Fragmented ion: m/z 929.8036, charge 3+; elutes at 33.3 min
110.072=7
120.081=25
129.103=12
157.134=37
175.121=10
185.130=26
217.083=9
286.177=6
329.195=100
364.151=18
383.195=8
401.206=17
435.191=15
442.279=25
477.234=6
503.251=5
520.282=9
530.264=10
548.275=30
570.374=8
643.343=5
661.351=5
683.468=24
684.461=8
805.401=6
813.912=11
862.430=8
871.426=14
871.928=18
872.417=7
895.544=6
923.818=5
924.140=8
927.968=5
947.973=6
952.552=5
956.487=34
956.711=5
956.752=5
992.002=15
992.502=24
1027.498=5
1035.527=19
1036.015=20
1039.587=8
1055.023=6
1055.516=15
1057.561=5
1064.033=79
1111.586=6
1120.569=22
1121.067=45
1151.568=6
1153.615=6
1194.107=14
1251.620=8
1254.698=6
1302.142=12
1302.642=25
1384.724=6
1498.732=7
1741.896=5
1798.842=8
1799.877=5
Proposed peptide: AITDFLGSAGIDQDETNSGPDLKIPGR
Match confidence: 99%
PTMs: none
Molecular formula: C119H191N33O44
Error: +6.0 ppm
Backbone bonds with an ion: 22 of 26
Protein: Anthranilate synthase (DEACI_2586, A0A8S0XC57)
Position in protein: 214-240
Taxon: Acididesulfobacillus acetoxydans
Measured neutral mass: 2786.389 Da
Order not shown by the fragments: A1-I2, D14-E15, P20-D21, P25-G26
Fragment assignments:
imm(F) 120.081
a_2 157.134
y_1 175.121
b_2 185.130
int. TD 217.083
b_3 286.177
y_3 329.195
int. TDF 364.151
b_4-18 383.195
b_4 401.206
y_4 442.279
int. ITDF 477.234
a_5 520.282
b_5-18 530.264
b_5 548.275
y_5 570.374
b_6-18 643.343
b_6 661.351
y_6 683.468
b_8 805.401
y_15(2+) 813.912
y_16-18(2+) 862.430
y_16(2+) 871.426
y_16(2+)+i 871.928
y_8 895.544
precursor-18(3+) 923.818
precursor-17(3+) 924.140
y_17(2+) 927.968
y_18-17(2+) 947.973
y_9 952.552
y_18(2+) 956.487
y_19(2+) 992.002
y_19(2+)+i 992.502
y_20(2+) 1035.527
y_10 1039.587
y_21-18(2+) 1055.023
y_21-17(2+) 1055.516
y_21(2+) 1064.033
y_22(2+) 1120.569
y_22(2+)+i 1121.067
y_11 1153.615
y_23(2+) 1194.107
y_24(2+) 1251.620
y_12 1254.698
y_25(2+) 1302.142
y_25(2+)+i 1302.642
y_14 1498.732

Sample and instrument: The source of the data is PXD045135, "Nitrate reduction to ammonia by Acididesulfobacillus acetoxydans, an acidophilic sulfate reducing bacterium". The biological material was derived from Acididesulfobacillus acetoxydans. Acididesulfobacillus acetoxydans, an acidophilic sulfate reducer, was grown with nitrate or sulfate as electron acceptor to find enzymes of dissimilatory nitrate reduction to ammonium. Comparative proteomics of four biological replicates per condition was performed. Conditions of this sample: strain: DSM 29876; material: cells; medium: anoxic basal medium with glycerol and yeast extract; time: mid-exponential phase; treatment: sulfate as electron acceptor (20 mM sulfate). Enzymatic digestion was performed using trypsin. Acquisition details: instrument Orbitrap Exploris 480, fragmentation HCD.